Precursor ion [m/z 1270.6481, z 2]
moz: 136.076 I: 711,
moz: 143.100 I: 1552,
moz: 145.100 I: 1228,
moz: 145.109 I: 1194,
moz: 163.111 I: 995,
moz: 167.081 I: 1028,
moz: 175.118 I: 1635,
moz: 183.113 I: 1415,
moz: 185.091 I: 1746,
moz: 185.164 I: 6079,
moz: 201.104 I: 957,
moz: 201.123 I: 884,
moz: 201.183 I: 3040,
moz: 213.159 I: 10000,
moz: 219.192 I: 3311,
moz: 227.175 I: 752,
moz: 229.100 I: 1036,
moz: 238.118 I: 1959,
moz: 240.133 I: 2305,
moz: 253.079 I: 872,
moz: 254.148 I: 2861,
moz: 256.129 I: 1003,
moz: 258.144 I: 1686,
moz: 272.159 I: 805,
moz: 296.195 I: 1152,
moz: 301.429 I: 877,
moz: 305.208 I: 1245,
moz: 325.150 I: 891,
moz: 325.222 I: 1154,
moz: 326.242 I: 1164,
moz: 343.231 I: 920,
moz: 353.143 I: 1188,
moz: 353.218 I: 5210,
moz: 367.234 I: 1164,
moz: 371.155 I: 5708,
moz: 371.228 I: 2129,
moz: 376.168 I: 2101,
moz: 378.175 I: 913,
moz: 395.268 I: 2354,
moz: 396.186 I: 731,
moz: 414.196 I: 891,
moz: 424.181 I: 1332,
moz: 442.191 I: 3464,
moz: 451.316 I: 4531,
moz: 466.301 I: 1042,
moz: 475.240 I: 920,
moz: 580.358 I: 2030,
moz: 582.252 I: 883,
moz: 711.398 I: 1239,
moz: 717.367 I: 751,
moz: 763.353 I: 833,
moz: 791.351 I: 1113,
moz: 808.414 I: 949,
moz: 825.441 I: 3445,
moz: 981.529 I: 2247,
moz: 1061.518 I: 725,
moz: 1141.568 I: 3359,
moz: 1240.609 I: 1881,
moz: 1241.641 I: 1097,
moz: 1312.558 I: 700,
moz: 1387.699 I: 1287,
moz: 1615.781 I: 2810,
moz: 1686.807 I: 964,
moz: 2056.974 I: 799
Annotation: 451.32 is y(1), 580.36 is y(2), 711.40 is y(3), 825.44 is y(4), 981.53 is y(6), 1141.57 is y(7), 1387.70 is y(9), 1615.78 is y(11), 2056.97 is y(16), 213.16 is b(2), 326.24 is b(3), 395.27 is b(4)-H2O, 466.30 is b(5)-H2O, 185.16 is a(2), 238.12 is int(SAP-H2O), 254.15 is int(ISA-H2O), 256.13 is int(SAP), 272.16 is int(ISA), 371.16 is int(PSAD), 376.17 is int(PMF), 442.19 is int(PSADA)
Suggested sequence: VIISAPSADAPMFVC(+57.02)GVNMEK(+304.21), secure, 99%
Chemical formula: C104[13C]7H182N27[15N]O33S3
Theoretical neutral mass: 2539.2791 Da
Mass error: +1.0 ppm
Matched intensity: 51%
Bond coverage: 11 of 20
Neutral mass: 2539.282 Da
Residues the ladder does not order: V1-I2, S4-A5, P6-A10, P11-M12, F13-V14, G16-V17

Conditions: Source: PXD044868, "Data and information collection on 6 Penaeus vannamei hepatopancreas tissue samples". Sample origin: Penaeus vannamei. The sample: material: hepatopancreas; treatment: white spot syndrome virus infection; time: 12 h post infection. Digestion enzyme: trypsin. Spectra from Q Exactive HF.